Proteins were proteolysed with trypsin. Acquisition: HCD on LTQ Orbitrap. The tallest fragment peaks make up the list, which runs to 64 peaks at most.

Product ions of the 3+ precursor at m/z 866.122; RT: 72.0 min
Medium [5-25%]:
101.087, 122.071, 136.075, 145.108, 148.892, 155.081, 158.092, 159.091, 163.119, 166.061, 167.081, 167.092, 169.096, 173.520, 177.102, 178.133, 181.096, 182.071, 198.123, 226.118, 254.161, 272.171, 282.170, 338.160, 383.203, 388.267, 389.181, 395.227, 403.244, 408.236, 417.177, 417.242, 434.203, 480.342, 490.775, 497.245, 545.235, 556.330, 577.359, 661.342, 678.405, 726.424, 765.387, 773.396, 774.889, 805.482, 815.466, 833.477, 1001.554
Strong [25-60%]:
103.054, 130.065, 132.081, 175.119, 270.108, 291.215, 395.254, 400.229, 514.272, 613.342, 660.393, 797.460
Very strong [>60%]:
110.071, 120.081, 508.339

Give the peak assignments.
110.07 -> imm(H), 120.08 -> imm(F), 145.11 -> cleaved tag, 155.08 -> PG internal, 158.09 -> y1-17, 169.10 -> AP internal, 175.12 -> y1, 198.12 -> PQ-28 internal, 226.12 -> PQ internal, 270.11 -> PGD internal, 282.17 -> b1, 383.20 -> y3-17, 395.25 -> b2, 400.23 -> y3, 408.24 -> b6-18(2+), 417.18 -> PGDF internal, 417.24 -> b6(2+), 480.34 -> a3, 490.78 -> b7(2+), 497.25 -> y4-17, 508.34 -> b3, 514.27 -> y4, 545.24 -> PGDFQ internal, 577.36 -> b4-18, 613.34 -> y5, 678.41 -> b5-18, 726.42 -> y6, 773.40 -> y14(2+), 797.46 -> y7, 805.48 -> a6, 815.47 -> b6-18, 833.48 -> b6, 1001.55 -> y9

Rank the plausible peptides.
{"[+144.1021]-HLISTHFAPGDFQGFALVNPQR": 0.99}

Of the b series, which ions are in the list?
b1, b2, b3, b6 and b7.

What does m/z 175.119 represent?
mz=175.119; ion=y1; description=the last residue (R), charge 1+

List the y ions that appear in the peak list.
y1, y3, y4, y5, y6, y7, y9 and y14.